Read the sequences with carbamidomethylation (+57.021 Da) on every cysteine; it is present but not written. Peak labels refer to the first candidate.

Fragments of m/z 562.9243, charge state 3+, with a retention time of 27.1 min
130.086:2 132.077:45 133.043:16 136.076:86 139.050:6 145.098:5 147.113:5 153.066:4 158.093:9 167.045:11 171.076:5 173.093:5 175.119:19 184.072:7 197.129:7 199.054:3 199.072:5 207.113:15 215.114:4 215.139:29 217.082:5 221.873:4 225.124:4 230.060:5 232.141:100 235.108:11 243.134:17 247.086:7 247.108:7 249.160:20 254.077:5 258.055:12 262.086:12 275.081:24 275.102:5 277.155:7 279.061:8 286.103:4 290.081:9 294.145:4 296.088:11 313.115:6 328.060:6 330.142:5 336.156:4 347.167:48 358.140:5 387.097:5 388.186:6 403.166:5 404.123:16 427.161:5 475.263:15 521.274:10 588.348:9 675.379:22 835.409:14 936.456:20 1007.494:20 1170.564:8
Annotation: 175.119 (y1) | 232.141 (y2) | 347.167 (y3) | 475.263 (y4) | 588.348 (y5) | 675.379 (y6) | 835.409 (y7) | 936.456 (y8) | 1007.494 (y9) | 1170.564 (y10) | 275.081 (b2) | 404.123 (b3) | 158.093 (y1-NH3) | 215.114 (y2-NH3) | 330.142 (y3-NH3) | 258.055 (b2-NH3) | 387.097 (b3-NH3) | 247.086 (a2) | 145.098 (int(AT-CO)) | 173.093 (int(AT)) | 207.113 (int(YA-CO)) | 215.139 (int(EL-CO)) | 225.124 (int(EL-H2O)) | 235.108 (int(YA)) | 243.134 (int(EL)) | 249.160 (int(LY-CO)) | 262.086 (int(TC)) | 277.155 (int(LY)) | 290.081 (int(CE)) | 336.156 (int(YAT)) | 403.166 (int(CEL)) | 133.043 (immonium C(cam)) | 136.076 (immonium Y)
Peptide call: NCELYATCSIKN[+0.9840]GR
Posterior probability: 0.99
Modified residues: deamidation on N12 | Chemical formula: C68H111N21O25S2 | Monoisotopic mass: 1685.7501 Da | Precursor mass error: +0.6 ppm | Matched intensity: 75% | Bonds covered: 12 of 13 | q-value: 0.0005 | Organism: Equus caballus | Observed mass: 1685.751 Da

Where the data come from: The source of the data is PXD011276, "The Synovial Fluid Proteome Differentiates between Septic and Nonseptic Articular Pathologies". The sample under study is from Equus caballus. Recorded for this sample: material: synovial fluid; health: osteochondrosis; extract: ProteoMiner low-abundance protein enrichment, on-bead tryptic digest. Peptides were produced with trypsin as the protease. The data come from Q Exactive.